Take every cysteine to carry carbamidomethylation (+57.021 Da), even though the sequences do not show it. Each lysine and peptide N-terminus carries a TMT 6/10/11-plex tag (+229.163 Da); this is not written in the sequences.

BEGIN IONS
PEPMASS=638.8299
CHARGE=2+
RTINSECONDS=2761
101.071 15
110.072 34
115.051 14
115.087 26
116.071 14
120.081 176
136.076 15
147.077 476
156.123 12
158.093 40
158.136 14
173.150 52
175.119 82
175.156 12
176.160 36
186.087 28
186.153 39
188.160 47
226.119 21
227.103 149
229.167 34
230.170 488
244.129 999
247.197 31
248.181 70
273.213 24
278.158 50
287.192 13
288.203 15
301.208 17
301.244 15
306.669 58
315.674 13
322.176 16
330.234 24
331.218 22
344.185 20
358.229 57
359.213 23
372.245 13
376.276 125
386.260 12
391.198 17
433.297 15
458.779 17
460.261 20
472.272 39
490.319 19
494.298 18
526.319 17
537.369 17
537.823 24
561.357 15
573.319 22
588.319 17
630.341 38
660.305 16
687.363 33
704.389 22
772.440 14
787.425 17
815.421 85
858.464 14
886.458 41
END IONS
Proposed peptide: QNTGGQAFPQ, probability 0.99
Modifications: only the fixed ones
Molecular formula: C52[13C]4H86N15[15N]O18
Precursor error: +3.3 ppm
Bond coverage: 9 of 9
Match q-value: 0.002
Observed mass: 1275.645 Da
Termini: one end was not made by the enzyme
Stretches of unproven order: none
Fragment ions: y(1)+ at 147.077, y(2)+ at 244.129, y(3)+ at 391.198, b(1)+ at 358.229, b(2)+ at 472.272, b(3)+ at 573.319, b(4)+ at 630.341, b(5)+ at 687.363, b(6)+ at 815.421, b(7)+ at 886.458, y(2)-H2O+ at 226.119, y(2)-NH3+ at 227.103, a(1)+ at 330.234, a(6)+ at 787.425, a(7)+ at 858.464, internal GG at 115.051, internal GQ-CO at 158.093, internal GQ at 186.087, Q immonium at 101.071, F immonium at 120.081, whole tag at 230.170

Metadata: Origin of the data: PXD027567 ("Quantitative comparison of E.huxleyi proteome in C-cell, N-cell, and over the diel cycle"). Sample from Emiliania huxleyi. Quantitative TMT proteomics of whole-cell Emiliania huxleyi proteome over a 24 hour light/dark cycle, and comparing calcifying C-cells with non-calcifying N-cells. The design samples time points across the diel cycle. Digestion: trypsin. Recorded with HCD fragmentation (instrument: Q Exactive HF).